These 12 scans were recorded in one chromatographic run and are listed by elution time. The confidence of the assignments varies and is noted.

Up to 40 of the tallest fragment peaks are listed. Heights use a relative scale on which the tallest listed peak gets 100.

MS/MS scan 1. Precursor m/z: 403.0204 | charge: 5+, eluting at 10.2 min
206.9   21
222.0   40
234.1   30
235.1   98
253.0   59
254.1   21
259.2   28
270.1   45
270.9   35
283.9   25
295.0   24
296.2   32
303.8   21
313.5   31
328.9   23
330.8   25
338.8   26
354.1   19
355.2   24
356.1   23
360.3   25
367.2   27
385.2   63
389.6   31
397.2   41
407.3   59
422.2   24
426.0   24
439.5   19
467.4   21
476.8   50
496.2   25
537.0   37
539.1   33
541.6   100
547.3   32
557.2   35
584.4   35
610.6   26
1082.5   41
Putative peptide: LRPEAQPHPSAGPK[Methyl]PAESK
Probability: 0.60
Not ruled out: LRPEAQPHPSAGPKPAE[Methyl]SK (confidence 0.15); another sequence or form (confidence 0.25)
The site of the modification is ambiguous.
Peak identities under the best match:
* 234.1 = y2
* 270.1 = b2
* 367.2 = b3
* 397.2 = b7 2+
* 407.3 = y12 3+
* 439.5 = y13 3+
* 496.2 = b4
* 541.6 = y11 2+
* 557.2 = b10 2+
* 610.6 = y12 2+
* 1082.5 = y11

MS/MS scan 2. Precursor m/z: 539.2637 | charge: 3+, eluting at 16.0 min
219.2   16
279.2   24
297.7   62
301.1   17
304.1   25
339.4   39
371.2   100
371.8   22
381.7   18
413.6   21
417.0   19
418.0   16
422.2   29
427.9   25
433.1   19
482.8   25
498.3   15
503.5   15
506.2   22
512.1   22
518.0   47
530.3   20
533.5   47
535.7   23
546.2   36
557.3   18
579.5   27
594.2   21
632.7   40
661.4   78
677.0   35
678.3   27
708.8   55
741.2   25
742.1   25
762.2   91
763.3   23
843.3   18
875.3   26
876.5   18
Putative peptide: NK[Methyl]HEAM[Oxidation]ITDLEER
Probability: 0.70
Not ruled out: NKHE[Methyl]AM[Oxidation]ITDLEER (confidence 0.15); another sequence or form (confidence 0.15)
The site of the modification is ambiguous.
Peak identities under the best match:
* 297.7 = b5 2+
* 304.1 = y2
* 371.2 = b6 2+
* 381.7 = y6 2+
* 427.9 = b7 2+
* 433.1 = y3
* 506.2 = b4-NH3
* 533.5 = precursor-H2O 3+
* 535.7 = b9 2+
* 546.2 = y4
* 594.2 = b5
* 661.4 = y5
* 741.2 = b6
* 762.2 = y6
* 763.3 = y6 isotope
* 875.3 = y7
* 876.5 = y7 isotope

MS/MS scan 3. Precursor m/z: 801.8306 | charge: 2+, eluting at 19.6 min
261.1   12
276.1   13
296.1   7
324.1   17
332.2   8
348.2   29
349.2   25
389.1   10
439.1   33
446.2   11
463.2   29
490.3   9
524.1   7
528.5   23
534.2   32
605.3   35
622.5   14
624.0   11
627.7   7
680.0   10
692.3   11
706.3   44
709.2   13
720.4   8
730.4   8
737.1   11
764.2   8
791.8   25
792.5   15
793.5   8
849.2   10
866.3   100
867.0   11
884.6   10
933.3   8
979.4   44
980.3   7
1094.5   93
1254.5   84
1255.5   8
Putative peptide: GQYC[Carbamidomethyl]DIC[Carbamidomethyl]TAAN[Deamidated]SNK
Probability: 0.98
Not ruled out: none
Peak identities:
* 261.1 = y2
* 332.2 = b3-NH3
* 348.2 = y3
* 463.2 = y4
* 490.3 = y9 2+
* 534.2 = y5
* 605.3 = y6
* 627.7 = y11 2+
* 706.3 = y7
* 709.2 = a6 or y12 2+
* 720.4 = b6-NH3
* 737.1 = b6
* 764.2 = y13-H2O 2+
* 849.2 = y8-NH3
* 866.3 = y8
* 979.4 = y9
* 1094.5 = y10
* 1254.5 = y11
* 1255.5 = b11

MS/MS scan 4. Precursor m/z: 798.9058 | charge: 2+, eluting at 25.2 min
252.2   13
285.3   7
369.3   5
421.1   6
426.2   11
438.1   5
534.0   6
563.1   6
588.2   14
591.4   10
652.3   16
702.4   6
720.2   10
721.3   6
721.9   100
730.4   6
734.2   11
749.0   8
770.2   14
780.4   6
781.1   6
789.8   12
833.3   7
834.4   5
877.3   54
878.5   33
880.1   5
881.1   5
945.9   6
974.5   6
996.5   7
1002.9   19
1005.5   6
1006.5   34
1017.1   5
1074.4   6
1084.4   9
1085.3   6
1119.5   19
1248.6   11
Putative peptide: GPPPELQ[Deamidated]PQPEGPPR
Probability: 0.98
Not ruled out: none
Peak identities:
* 252.2 = b3
* 369.3 = y3
* 426.2 = y4
* 591.4 = b6
* 652.3 = y6
* 702.4 = b7-H2O
* 720.2 = b7
* 721.9 = y13 2+
* 770.2 = y14 2+
* 780.4 = y7
* 789.8 = precursor-H2O 2+
* 877.3 = y8
* 878.5 = y8 isotope
* 1006.5 = y9
* 1119.5 = y10
* 1248.6 = y11

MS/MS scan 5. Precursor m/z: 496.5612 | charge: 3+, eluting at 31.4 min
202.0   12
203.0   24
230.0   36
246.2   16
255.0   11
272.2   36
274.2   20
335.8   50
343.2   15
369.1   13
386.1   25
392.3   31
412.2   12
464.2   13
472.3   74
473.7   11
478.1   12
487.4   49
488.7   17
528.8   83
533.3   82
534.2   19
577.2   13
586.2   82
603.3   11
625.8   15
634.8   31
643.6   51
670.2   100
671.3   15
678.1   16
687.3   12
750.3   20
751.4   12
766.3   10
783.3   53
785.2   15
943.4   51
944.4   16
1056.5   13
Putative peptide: DSNN[Deamidated]LC[Carbamidomethyl]LHFNPR
Probability: 0.65
Not ruled out: DSN[Deamidated]NLC[Carbamidomethyl]LHFNPR (confidence 0.30)
The site of the modification is ambiguous.
Peak identities under the best match:
* 203.0 = b2
* 255.0 = y2-NH3
* 272.2 = y2
* 335.8 = y5 2+
* 369.1 = y3-NH3
* 386.1 = y3
* 392.3 = y6 2+
* 472.3 = y7 2+
* 478.1 = b8 2+
* 528.8 = y8 2+
* 533.3 = y4
* 534.2 = y4 isotope
* 586.2 = y9 2+
* 643.6 = y10 2+
* 670.2 = y5
* 671.3 = y5 isotope
* 766.3 = y6-NH3
* 783.3 = y6
* 943.4 = y7
* 944.4 = y7 isotope
* 1056.5 = y8

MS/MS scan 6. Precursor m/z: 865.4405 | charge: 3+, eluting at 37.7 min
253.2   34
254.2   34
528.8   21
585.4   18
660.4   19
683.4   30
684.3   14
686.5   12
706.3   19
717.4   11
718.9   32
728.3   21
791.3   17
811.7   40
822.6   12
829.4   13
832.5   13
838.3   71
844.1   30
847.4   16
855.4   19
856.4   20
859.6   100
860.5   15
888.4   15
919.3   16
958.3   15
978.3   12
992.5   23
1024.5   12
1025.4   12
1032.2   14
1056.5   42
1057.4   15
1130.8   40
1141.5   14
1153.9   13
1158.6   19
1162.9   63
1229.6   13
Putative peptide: QK[Methyl]PDGVFQEDAPVIHQEM[Oxidation]IGGLR
Probability: 0.35
Not ruled out: another sequence or form (confidence 0.65)
Peak identities:
* 253.2 = b2-H2O
* 254.2 = b2-NH3
* 528.8 = y9 2+
* 585.4 = y10 2+
* 683.4 = y12 2+
* 718.9 = y13 2+
* 791.3 = y7
* 829.4 = b15-H2O 2+
* 838.3 = b15 2+
* 859.6 = precursor-H2O 3+
* 919.3 = y8
* 978.3 = y17 2+
* 1056.5 = y9
* 1057.4 = y9 isotope
* 1141.5 = b10-NH3
* 1158.6 = b10
* 1162.9 = y21 2+
* 1229.6 = b11

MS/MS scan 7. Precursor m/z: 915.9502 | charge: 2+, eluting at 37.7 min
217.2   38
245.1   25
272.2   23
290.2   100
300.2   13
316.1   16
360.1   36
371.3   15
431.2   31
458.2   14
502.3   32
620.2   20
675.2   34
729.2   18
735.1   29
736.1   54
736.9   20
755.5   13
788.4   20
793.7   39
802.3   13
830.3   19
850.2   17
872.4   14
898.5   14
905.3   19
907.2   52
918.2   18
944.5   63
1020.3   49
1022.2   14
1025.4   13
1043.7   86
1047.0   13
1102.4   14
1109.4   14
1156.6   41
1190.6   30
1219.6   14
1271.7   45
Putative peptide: MLDAEDIVNTARPDE[Methyl]K
Probability: 0.60
Not ruled out: MLDAEDIVNTARPDEK[Methyl] (confidence 0.30)
The site of the modification is ambiguous.
Peak identities under the best match:
* 217.2 = a2
* 245.1 = b2
* 272.2 = y2-H2O
* 290.2 = y2
* 360.1 = b3
* 431.2 = b4
* 502.3 = y4
* 675.2 = b6
* 788.4 = b7
* 793.7 = y14 2+
* 830.3 = y7
* 907.2 = precursor-H2O 2+
* 944.5 = y8
* 1025.4 = y9-H2O
* 1043.7 = y9
* 1102.4 = b10
* 1156.6 = y10
* 1271.7 = y11

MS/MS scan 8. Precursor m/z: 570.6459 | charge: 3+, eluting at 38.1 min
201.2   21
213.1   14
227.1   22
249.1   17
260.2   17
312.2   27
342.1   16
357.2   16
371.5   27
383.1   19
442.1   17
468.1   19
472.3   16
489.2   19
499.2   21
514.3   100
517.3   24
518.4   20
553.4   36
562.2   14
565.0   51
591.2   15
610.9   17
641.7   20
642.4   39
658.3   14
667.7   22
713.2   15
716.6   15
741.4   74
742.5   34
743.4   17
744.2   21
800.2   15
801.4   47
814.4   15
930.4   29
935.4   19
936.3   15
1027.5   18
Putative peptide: QAEVTFVGHPGN[Deamidated]LVIK
Probability: 0.95
Not ruled out: none
Peak identities:
* 260.2 = y2
* 342.1 = y3-NH3
* 371.5 = y7 2+
* 468.1 = y9 2+
* 472.3 = y4
* 553.4 = b11-H2O 2+
* 562.2 = b11 2+
* 565.0 = precursor-H2O 3+
* 591.2 = y11 2+
* 610.9 = b12-H2O 2+
* 641.7 = y12 2+
* 658.3 = b6-H2O
* 741.4 = y7
* 742.5 = y7 isotope
* 935.4 = y9

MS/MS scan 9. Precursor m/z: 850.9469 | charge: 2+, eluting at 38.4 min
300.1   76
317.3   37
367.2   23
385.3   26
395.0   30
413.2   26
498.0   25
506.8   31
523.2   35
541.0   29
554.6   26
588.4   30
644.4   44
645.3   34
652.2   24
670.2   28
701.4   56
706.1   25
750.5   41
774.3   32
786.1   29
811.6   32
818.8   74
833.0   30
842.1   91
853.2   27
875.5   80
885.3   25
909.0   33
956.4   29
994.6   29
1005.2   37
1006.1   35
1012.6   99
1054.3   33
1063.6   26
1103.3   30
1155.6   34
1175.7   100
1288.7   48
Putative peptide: EGLLLYHTENN[Deamidated]VGLK
Probability: 0.50
Not ruled out: EGLLLYHTEN[Deamidated]NVGLK (confidence 0.40)
The site of the modification is ambiguous.
Peak identities under the best match:
* 300.1 = b3
* 317.3 = y3
* 385.3 = a4
* 395.0 = b4-H2O
* 413.2 = b4
* 498.0 = y9-H2O 2+
* 506.8 = y9 2+
* 588.4 = y10 2+
* 701.4 = y12 2+
* 774.3 = y7
* 842.1 = precursor-H2O 2+
* 875.5 = y8
* 994.6 = y9-H2O
* 1012.6 = y9
* 1175.7 = y10
* 1288.7 = y11

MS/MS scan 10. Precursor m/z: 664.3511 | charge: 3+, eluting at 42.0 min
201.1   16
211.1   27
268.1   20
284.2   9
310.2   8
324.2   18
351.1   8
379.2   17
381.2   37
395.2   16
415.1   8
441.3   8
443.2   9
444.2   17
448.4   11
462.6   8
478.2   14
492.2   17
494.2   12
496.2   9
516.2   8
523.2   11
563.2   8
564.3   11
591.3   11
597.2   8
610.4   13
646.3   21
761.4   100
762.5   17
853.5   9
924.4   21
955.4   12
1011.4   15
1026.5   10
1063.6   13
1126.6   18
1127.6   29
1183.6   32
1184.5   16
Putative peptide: VSVPLIAQGN[Deamidated]SYPSETTVK
Probability: 0.80
Not ruled out: another sequence or form (confidence 0.20)
Peak identities:
* 268.1 = b3-H2O
* 381.2 = y7 2+
* 478.2 = b5-H2O
* 496.2 = b5
* 591.3 = b6-H2O
* 646.3 = y6-H2O
* 761.4 = y7
* 762.5 = y7 isotope
* 853.5 = y16 2+
* 924.4 = y8
* 1011.4 = y9
* 1126.6 = y10
* 1183.6 = y11
* 1184.5 = y11 isotope

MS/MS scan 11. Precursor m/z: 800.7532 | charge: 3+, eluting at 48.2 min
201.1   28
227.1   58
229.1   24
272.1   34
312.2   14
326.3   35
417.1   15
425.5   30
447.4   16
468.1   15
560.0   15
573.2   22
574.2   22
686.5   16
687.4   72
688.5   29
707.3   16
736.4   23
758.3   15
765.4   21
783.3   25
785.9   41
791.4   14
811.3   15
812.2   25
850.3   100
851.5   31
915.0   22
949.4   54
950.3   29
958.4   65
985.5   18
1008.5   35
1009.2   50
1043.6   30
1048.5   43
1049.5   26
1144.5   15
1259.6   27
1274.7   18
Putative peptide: EAALTSEEVGADLEQVEVLQK[Methyl]K
Probability: 0.75
Not ruled out: EAALTSEEVGADLEQVEVLQKK[Methyl] (confidence 0.05); another sequence or form (confidence 0.20)
The site of the modification is ambiguous.
Peak identities under the best match:
* 201.1 = b2
* 272.1 = b3
* 417.1 = y3
* 468.1 = b5-H2O
* 573.2 = b6
* 707.3 = y12 2+
* 736.4 = y13 2+
* 785.9 = y14 2+
* 850.3 = y15 2+
* 958.4 = y17 2+
* 985.5 = y8
* 1008.5 = y18 2+

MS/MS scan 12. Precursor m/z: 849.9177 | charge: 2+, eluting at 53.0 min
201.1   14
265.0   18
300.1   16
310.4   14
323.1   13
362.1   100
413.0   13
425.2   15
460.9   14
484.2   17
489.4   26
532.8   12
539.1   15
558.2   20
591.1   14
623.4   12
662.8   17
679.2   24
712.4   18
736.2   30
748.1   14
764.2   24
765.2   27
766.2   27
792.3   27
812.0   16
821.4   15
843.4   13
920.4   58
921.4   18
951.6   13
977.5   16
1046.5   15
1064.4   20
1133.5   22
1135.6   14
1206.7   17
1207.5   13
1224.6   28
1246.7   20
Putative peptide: AHNQDLGLAGSC[Carbamidomethyl]LPVF
Probability: 0.99
Not ruled out: none
Peak identities:
* 265.0 = y2
* 323.1 = b3
* 362.1 = y3
* 425.2 = b8 2+
* 489.4 = b10 2+
* 532.8 = b11 2+
* 679.2 = b6
* 736.2 = b7
* 920.4 = b9
* 921.4 = b9 isotope
* 977.5 = b10
* 1046.5 = b11-H2O
* 1064.4 = b11
* 1133.5 = y11
* 1224.6 = b12

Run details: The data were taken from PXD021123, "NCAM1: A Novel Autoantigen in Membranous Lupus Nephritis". Species of origin: Homo sapiens. Digestion was done with trypsin. For these measurements the instrument was Orbitrap Fusion Lumos and fragmentation was done by HCD. Fragments were measured at unit resolution, so match them within 0.5 m/z.